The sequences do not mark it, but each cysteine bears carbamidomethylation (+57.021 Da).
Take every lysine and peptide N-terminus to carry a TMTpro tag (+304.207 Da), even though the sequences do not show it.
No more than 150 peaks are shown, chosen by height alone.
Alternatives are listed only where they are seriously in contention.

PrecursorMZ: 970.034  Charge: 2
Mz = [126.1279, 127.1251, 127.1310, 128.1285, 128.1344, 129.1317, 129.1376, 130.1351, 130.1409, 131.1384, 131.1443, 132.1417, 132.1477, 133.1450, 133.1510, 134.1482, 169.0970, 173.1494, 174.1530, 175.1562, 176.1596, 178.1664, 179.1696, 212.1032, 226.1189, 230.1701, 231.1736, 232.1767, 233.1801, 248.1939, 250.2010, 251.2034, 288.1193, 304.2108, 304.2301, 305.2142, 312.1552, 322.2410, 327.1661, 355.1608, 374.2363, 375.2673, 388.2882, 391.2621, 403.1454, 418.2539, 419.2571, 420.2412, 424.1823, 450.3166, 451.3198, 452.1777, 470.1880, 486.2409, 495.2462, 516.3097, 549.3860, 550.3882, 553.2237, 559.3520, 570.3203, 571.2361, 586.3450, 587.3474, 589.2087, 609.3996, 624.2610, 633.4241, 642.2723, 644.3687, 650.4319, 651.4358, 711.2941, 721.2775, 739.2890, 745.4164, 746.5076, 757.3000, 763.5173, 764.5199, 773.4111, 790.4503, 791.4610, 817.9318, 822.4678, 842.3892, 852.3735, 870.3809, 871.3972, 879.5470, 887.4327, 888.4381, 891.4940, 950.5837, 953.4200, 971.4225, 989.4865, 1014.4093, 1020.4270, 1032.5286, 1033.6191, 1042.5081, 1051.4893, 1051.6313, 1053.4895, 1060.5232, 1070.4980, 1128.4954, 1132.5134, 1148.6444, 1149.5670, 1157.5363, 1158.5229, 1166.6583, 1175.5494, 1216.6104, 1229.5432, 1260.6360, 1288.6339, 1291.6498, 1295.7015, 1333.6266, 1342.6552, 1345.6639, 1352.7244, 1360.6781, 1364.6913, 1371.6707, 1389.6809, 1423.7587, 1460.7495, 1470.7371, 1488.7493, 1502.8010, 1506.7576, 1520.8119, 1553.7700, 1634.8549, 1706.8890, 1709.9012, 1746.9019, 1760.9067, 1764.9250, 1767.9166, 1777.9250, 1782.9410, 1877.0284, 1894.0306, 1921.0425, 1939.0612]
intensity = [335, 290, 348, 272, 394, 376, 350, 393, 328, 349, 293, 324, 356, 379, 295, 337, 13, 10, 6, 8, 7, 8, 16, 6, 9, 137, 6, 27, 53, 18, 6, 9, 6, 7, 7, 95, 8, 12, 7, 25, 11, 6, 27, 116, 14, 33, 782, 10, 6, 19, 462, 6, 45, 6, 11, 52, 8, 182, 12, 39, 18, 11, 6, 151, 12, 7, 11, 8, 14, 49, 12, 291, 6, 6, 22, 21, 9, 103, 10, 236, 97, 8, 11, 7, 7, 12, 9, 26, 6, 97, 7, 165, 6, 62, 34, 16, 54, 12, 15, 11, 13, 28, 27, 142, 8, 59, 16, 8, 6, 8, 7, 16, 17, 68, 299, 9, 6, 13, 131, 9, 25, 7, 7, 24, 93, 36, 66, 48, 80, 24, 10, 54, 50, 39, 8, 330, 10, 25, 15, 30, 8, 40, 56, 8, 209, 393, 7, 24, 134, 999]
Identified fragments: 451.3198 [y1 +K], 550.3882 [y2 +V], 651.4358 [y3 +T], 764.5199 [y4 +I], 879.5470 [y5 +D], 950.5837 [y6 +A], 1051.6313 [y7 +T], 1166.6583 [y8 +D], 1295.7015 [y9 +E], 1352.7244 [y10 +G], 1423.7587 [y11 +A], 1520.8119 [y12 +P], 419.2571 [b1 +N], 516.3097 [b2 +P], 587.3474 [b3 +A], 644.3687 [b4 +G], 773.4111 [b5 +E], 888.4381 [b6 +D], 989.4865 [b7 +T], 1060.5232 [b8 +A], 1175.5494 [b9 +D], 1288.6339 [b10 +I], 1389.6809 [b11 +T], 1488.7493 [b12 +V], 633.4241 [y3-H2O], 746.5076 [y4-H2O], 1033.6191 [y7-H2O], 1148.6444 [y8-H2O], 1502.8010 [y12-H2O], 570.3203 [b3-NH3], 1042.5081 [b8-H2O], 1157.5363 [b9-H2O], 1158.5229 [b9-NH3], 1371.6707 [b11-H2O], 1470.7371 [b12-H2O], 391.2621 [a1], 559.3520 [a3], 745.4164 [a5], 1032.5286 [a8], 1260.6360 [a10], 1460.7495 [a12], 1939.0612 [p], 169.0970 [int. PA], 226.1189 [int. PAG], 288.1193 [int. DTA], 355.1608 [int. PAGE], 403.1454 [int. GEDT], 470.1880 [int. PAGED], 571.2361 [int. PAGEDT], 305.2142 [tag ion], 126.1279 [reporter ion], 127.1251 [reporter ion], 127.1310 [reporter ion], 128.1285 [reporter ion], 128.1344 [reporter ion], 129.1317 [reporter ion], 129.1376 [reporter ion], 130.1351 [reporter ion], 130.1409 [reporter ion], 131.1384 [reporter ion], 131.1443 [reporter ion], 132.1417 [reporter ion], 132.1477 [reporter ion], 133.1450 [reporter ion], 133.1510 [reporter ion], 134.1482 [reporter ion]
Leading candidate: NPAGEDTADITVK
Match confidence: confident, 99%
Lower-ranked matches: n/a
Modifications: only the fixed ones; Elemental formula: C71[13C]14H141N17[15N]4O29; Calculated monoisotopic mass: 1938.0555 Da; Intensity explained: 84%; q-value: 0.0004; Protein: Myosin-binding protein C, cardiac-type (LOC103059827, A0A9F2QZM3); Location: 67-79; Organism: Python bivittatus; Order not fixed by the main ion series: none

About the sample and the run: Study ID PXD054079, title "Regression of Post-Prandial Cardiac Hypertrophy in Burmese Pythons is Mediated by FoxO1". Biological source: Python bivittatus. Conditions of this sample: material: heart ventricle tissue; mixed: pooled feeding timepoints (TMT multiplex). The peptides come from proteins digested with trypsin. Measured on Q Exactive HF-X. These are deconvoluted peaks, so an ion of higher charge, the precursor included, can appear at its 1+ m/z.